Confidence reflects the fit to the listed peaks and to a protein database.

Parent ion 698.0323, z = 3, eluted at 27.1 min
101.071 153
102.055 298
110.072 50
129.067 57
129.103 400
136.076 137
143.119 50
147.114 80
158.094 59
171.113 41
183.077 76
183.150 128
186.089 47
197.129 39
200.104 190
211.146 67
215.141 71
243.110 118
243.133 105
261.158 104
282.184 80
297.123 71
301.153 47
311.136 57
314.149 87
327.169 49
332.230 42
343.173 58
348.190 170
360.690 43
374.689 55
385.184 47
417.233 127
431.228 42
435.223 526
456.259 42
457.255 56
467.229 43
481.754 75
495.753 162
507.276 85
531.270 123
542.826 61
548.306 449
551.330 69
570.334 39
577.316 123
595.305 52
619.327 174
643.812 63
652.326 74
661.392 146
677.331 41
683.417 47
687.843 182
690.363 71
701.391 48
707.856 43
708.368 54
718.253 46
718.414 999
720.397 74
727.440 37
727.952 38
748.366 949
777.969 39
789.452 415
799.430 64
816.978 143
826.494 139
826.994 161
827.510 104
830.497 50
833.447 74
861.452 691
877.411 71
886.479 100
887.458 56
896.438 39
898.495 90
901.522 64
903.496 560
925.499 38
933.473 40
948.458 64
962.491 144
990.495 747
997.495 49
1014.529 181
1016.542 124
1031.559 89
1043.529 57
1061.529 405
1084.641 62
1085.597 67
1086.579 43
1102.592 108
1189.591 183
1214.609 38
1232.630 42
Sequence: ADRLYEIEAQNAGLLSSNK (high, 99%)
Mods: none; Precursor error: +7.4 ppm; Intensity explained: 74%; Cleavages seen: 16 of 18; Protein: Pyruvate kinase (pyk, A0A4V0YR92); Residues: 142-160; Observed mass: 2091.075 Da; Order not shown by the fragments: A1-R3
Matched peaks: y1 +K 147.114; y2 +N 261.158; y3 +S 348.190; y4 +S 435.223; y5 +L 548.306; y6 +L 661.392; y7 +G 718.414; y8 +A 789.452; y9 +N 903.496; y10 +Q 1031.559; y11 +A 1102.592; b3 +ADR 343.173; b4 +L 456.259; b5 +Y 619.327; b6 +E 748.366; b6(2+) 374.689; b7 +I 861.452; b7(2+) 431.228; b8 +E 990.495; b8(2+) 495.753; b9 +A 1061.529; b9(2+) 531.270; b10 +Q 1189.591; b10(2+) 595.305; b11(2+) +N 652.326; b12(2+) +A 687.843; y1-H2O 129.103; y7-NH3 701.391; y9-NH3 886.479; y10-NH3 1014.529; y10-H2O(2+) 507.276; y12-NH3 1214.609; b9-H2O 1043.529; b11-NH3(2+) 643.812; AG internal 129.067; GL-CO internal 143.119; NA-CO internal 158.094; GL internal 171.113; NA internal 186.089; AQ internal 200.104; EI-CO internal 215.141; QN internal 243.110; EI internal 243.133; AQN internal 314.149; AQNA internal 385.184; imm. Q 101.071; imm. E 102.055; imm. Y 136.076

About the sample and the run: Recorded for this sample: material: cells; genotype: wild type; treatment: electron donor: ethanol; dose: 20 mM; medium: sulfate basal medium with cobalt and vitamin B12; time: mid-exponential phase. The protease used was trypsin. Spectra were recorded on Orbitrap Exploris 480 using HCD fragmentation.